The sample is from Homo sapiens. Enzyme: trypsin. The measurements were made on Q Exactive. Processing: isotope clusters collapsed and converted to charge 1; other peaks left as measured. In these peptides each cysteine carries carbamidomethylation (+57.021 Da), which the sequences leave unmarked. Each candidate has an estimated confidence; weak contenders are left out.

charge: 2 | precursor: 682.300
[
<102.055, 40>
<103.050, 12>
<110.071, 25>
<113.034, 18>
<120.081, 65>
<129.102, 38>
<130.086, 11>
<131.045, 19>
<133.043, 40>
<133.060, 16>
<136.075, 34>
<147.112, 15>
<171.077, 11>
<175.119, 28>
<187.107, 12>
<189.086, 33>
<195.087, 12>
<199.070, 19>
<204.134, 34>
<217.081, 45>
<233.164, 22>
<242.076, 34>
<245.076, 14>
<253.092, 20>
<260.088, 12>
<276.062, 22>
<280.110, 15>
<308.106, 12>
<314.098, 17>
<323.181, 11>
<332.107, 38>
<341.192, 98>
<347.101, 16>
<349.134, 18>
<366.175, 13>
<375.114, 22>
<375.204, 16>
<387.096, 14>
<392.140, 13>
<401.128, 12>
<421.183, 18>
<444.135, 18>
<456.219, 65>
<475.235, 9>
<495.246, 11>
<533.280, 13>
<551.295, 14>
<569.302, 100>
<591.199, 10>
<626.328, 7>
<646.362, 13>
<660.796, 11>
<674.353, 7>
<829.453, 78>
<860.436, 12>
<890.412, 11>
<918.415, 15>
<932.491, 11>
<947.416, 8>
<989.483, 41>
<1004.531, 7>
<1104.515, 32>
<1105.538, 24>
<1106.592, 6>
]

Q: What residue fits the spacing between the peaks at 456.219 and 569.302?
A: Observed 113.083, residue mass 113.084, matched to leucine or isoleucine (L/I).

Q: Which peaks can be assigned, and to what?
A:
m/z 102.06: immonium E
m/z 103.05: a1
m/z 110.07: immonium H
m/z 120.08: immonium F
m/z 129.10: y1-H2O
m/z 130.09: y1-NH3
m/z 131.05: b1
m/z 133.04: immonium C(cam)
m/z 147.11: y1
m/z 187.11: y2-NH3
m/z 195.09: internal-HG
m/z 204.13: y2
m/z 217.08: internal-ED-CO
m/z 242.08: b2-H2O
m/z 245.08: internal-ED
m/z 253.09: internal-DH
m/z 260.09: b2
m/z 276.06: internal-DC
m/z 280.11: internal-CF-CO
m/z 308.11: internal-CF
m/z 323.18: y3-H2O
m/z 341.19: y3
m/z 366.18: internal-LDH
m/z 375.11: b3
m/z 456.22: y4
m/z 495.25: y8^2
m/z 551.30: y5-H2O
m/z 569.30: y5
m/z 829.45: y7
m/z 989.48: y8
m/z 1104.52: y9

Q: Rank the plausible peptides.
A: [Carbamyl]-SEDCFILDHGK, probability 0.90

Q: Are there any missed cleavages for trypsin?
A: None present.

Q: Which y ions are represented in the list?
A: y1, y2, y3, y4, y5, y7, y8 and y9.

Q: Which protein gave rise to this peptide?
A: Gelsolin (GSN, P06396), residues 328 to 338 (not unique: other genes encoding it, 1).

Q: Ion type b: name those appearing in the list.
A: b1, b2 and b3.